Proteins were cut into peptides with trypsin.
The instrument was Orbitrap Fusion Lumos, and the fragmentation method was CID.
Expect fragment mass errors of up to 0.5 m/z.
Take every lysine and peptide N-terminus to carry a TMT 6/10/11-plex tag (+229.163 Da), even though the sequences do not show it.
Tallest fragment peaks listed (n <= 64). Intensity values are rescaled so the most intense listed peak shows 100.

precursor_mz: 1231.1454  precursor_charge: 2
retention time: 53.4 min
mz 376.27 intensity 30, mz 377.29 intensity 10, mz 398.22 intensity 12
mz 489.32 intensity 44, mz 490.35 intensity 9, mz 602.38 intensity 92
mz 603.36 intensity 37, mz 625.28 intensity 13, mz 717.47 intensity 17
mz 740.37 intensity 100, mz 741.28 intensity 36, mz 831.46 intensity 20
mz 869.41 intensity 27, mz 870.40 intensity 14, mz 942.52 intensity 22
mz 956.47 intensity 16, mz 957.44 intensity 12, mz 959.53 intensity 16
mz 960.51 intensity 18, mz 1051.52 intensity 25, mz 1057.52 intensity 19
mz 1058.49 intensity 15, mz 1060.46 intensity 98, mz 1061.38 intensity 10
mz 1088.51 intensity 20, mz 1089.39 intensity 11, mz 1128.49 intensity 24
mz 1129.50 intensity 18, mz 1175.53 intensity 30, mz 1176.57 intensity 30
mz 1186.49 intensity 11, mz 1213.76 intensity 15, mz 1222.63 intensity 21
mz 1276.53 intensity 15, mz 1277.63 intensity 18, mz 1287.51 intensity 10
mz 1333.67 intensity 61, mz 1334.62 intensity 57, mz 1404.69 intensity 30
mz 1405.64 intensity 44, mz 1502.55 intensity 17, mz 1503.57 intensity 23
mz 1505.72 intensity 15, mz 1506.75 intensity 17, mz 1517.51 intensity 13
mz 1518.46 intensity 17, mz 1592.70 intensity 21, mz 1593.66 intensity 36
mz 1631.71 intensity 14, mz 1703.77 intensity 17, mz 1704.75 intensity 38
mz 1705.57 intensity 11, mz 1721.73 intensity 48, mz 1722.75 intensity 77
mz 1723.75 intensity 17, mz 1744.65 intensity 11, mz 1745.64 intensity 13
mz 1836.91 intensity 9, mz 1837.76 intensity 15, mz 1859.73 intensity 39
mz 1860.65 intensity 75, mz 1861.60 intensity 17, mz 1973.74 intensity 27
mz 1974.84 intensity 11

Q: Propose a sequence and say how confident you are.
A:
  LPGQDESTAGTSEQNDILK	confident, 99%

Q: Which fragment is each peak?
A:
740.37,b5
1060.46,y18^2
602.38,y3
1333.67,y10
1334.62,y10 13C
1721.73,y14
489.32,y2
1859.73,b16
1704.75,y14-17
603.36,y3 13C
741.28,b5 13C
376.27,y1
1404.69,y11
1175.53,y8
869.41,b6
1128.49,b9
942.52,y6-17
1592.70,y13
831.46,y5
1088.51,y7
1057.52,b8
1129.50,b9 13C
1703.77,y14-18
1506.75,y12 13C
717.47,y4
1502.55,b13
959.53,y6
956.47,b7
1058.49,b8 13C
1505.72,y12
1276.53,y9
870.40,b6 13C
625.28,b4
1745.64,b15 13C
957.44,b7 13C
1744.65,b15
1089.39,y7 13C
1705.57,y14-17 13C
377.29,y1 13C
490.35,y2 13C
1836.91,y15

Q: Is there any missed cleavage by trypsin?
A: No site was missed.

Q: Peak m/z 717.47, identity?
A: The annotation at m/z 717.47 is y4, which stands for the last 4 residues (DILK), charge 1+.